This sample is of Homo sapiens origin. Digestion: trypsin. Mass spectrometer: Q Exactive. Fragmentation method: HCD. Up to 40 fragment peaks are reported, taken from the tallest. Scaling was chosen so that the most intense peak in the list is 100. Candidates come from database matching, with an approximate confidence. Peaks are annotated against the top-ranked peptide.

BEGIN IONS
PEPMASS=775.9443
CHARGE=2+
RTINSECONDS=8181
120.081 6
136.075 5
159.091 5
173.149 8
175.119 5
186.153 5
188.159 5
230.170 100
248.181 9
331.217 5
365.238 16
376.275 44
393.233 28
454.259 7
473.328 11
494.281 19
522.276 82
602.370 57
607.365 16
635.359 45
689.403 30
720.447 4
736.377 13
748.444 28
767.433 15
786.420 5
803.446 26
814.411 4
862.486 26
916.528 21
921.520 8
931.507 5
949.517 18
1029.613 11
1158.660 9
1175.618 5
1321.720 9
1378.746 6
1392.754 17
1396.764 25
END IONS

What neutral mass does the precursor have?
1549.874 Da. Working: subtract the proton mass 1.00728 from the m/z, then multiply by 2.

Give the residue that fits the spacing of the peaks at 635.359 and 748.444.
The residue mass of leucine or isoleucine (L/I) is 113.084, which matches the gap of 113.085.

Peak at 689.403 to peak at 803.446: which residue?
Difference 114.043, in line with asparagine (N) (residue mass 114.043).

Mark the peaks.
- 136.075: Y immonium
- 230.170: cleaved tag
- 365.238: a(1)
- 376.275: y(1)
- 393.233: b(1)
- 494.281: a(2)
- 522.276: b(2)
- 602.370: y(3)
- 607.365: a(3)
- 635.359: b(3)
- 689.403: y(4)
- 720.447: a(4)
- 748.444: b(4)
- 767.433: precursor-NH3^2
- 786.420: y(5)-NH3
- 803.446: y(5)
- 862.486: b(5)
- 916.528: y(6)
- 921.520: a(6)
- 931.507: b(6)-H2O
- 949.517: b(6)
- 1029.613: y(7)
- 1158.660: y(8)
- 1175.618: b(8)

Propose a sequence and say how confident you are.
[+229.1629]-YEILNSPEK[+229.1629], 0.99